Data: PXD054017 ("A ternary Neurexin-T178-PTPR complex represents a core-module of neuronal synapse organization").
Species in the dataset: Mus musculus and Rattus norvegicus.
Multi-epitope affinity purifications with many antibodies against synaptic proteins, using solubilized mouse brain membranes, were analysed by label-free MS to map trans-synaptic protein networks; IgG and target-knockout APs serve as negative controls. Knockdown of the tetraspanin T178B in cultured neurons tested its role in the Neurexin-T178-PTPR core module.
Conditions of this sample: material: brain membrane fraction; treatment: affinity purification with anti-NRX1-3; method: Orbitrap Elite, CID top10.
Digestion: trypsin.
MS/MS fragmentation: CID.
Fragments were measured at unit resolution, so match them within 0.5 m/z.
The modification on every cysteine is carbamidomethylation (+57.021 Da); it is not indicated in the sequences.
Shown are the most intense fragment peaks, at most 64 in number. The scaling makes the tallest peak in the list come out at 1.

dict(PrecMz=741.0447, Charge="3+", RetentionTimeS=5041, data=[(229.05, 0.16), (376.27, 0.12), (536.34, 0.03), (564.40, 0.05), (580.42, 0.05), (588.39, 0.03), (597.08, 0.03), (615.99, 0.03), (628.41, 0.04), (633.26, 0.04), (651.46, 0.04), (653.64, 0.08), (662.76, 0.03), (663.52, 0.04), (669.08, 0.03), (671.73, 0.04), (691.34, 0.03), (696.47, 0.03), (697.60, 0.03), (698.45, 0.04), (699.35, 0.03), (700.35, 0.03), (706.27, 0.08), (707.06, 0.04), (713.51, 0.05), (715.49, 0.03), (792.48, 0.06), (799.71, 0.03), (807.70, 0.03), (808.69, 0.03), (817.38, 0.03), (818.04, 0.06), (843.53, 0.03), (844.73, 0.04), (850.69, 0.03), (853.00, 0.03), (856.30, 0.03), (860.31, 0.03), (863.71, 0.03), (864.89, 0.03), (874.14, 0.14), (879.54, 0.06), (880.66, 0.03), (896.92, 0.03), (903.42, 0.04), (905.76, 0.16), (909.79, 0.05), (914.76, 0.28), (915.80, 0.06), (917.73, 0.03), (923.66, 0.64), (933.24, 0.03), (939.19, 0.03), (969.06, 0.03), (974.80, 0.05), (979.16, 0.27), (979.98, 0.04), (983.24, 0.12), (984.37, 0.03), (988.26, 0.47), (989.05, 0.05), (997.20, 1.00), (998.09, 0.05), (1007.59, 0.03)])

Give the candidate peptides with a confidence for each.
1. GNLMGGWKYSTFSGFLVFPL (prob. 99%)

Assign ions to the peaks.
229.05 is y2 | 376.27 is y3 | 588.39 is y5 | 792.48 is y7 | 874.14 is b16(2+) | 879.54 is y8 | 880.66 is y8 13C | 914.76 is b17-H2O(2+) | 923.66 is b17(2+) | 969.06 is y17(2+) | 988.26 is b18-H2O(2+) | 997.20 is b18(2+) | 1007.59 is b9

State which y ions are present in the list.
y2, y3, y5, y7, y8 and y17.

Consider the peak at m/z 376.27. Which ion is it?
The signal at m/z 376.27 is annotated y3: the last 3 residues (FPL), charge 1+.

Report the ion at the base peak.
m/z 997.20 is due to b18(2+), that is, the first 18 residues (GNLMGGWKYSTFSGFLVF), charge 2+.